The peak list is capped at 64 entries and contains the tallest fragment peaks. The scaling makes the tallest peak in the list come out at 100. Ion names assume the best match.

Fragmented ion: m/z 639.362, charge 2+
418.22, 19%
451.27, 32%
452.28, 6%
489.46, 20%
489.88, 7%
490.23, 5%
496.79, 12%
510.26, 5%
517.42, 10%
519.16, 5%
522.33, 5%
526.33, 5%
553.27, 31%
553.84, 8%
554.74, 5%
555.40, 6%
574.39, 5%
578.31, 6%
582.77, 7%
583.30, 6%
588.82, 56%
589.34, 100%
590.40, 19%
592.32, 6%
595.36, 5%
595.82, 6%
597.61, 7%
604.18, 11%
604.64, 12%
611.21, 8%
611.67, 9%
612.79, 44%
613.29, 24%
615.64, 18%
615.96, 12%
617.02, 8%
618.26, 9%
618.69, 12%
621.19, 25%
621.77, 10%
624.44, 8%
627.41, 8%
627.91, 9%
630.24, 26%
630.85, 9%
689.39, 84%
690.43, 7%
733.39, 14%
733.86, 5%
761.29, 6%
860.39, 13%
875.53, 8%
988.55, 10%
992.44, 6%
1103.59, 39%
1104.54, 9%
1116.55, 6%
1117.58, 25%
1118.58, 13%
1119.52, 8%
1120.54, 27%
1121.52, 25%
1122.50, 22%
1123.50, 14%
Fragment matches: y4 589.34 | y6 761.29 | y7 860.39 | b1 418.22 | b2 517.42 | b3 574.39 | b4 689.39 | b5 875.53 | b6 988.55 | b7 1103.59 | a2 489.46 | precursor-H2O++ 630.24 | y4 isotope 590.40 | b4 isotope 690.43 | b7 isotope 1104.54
Peptide matches:
* [TMTpro]-LVGDWIDR [80%]
* [TMTpro]-LVGDWLDR [20%]
The I/L forms fit the peaks equally well.
Precursor neutral mass: 1276.709 Da

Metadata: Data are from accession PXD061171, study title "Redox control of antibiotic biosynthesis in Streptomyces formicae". Sample organism: Streptomyces formicae. Recorded for this sample: material: whole-cell biomass; medium: SFM agar; time: 5 days growth. Cleaved with trypsin. Spectra from Orbitrap Eclipse, fragmentation method CID. MS2 resolution: low (0.5 m/z tolerance).